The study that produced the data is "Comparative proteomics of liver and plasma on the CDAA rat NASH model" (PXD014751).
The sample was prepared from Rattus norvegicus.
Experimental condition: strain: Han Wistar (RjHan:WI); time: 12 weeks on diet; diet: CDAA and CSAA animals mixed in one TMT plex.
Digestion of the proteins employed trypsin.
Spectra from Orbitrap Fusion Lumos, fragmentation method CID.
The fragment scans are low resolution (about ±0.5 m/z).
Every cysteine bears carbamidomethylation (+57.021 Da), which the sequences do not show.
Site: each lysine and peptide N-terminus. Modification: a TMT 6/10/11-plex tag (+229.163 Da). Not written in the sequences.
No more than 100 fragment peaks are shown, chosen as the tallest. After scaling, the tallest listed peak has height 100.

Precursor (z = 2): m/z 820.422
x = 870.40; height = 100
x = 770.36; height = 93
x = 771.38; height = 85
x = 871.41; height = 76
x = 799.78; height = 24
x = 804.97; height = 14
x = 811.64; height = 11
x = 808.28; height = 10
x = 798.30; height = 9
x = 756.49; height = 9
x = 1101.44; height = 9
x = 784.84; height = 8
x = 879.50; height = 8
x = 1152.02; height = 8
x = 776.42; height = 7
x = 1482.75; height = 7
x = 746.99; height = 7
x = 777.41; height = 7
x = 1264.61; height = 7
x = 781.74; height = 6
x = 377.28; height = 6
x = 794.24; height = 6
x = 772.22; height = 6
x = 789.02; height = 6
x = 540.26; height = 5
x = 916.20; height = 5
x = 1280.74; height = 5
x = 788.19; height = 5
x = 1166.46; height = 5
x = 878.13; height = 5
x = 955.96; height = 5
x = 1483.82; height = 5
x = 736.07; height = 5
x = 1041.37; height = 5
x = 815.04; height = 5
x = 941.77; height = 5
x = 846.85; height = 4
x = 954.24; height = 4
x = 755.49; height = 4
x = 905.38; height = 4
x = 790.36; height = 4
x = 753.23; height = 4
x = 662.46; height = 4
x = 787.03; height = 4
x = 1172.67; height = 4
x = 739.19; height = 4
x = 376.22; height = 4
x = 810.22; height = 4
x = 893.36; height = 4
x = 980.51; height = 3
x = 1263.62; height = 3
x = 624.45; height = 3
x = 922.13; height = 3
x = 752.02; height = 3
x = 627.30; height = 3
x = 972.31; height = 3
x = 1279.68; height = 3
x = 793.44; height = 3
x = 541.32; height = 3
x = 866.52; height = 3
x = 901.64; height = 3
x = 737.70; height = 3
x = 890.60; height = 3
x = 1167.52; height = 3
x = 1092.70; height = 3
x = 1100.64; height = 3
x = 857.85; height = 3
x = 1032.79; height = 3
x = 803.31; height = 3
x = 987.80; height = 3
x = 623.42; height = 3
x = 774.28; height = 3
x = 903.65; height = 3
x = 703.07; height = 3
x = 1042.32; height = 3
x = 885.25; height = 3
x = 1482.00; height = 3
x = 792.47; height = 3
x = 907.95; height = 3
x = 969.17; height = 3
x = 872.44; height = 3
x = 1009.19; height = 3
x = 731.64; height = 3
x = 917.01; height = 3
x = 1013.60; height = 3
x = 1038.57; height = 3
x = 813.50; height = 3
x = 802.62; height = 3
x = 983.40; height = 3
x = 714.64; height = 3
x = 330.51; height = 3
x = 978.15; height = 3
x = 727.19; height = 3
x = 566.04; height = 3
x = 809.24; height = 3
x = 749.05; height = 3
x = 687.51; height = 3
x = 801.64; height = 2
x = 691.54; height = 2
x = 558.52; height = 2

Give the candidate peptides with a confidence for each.
FYSQDPAQIWR, high

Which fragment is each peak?
y6 770.36 | y8 1013.60 | y9 1100.64 | y10 1263.62 | b1 377.28 | b2 540.26 | b3 627.30 | b4 755.49 | b5 870.40 | b7 1038.57 | b8 1166.46 | b9 1279.68 | precursor-H2O^2 811.64 | b8 13C 1167.52

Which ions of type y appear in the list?
y6, y8, y9 and y10.

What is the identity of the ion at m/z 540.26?
At m/z 540.26: b2, corresponding to the first 2 residues (FY), charge 1+.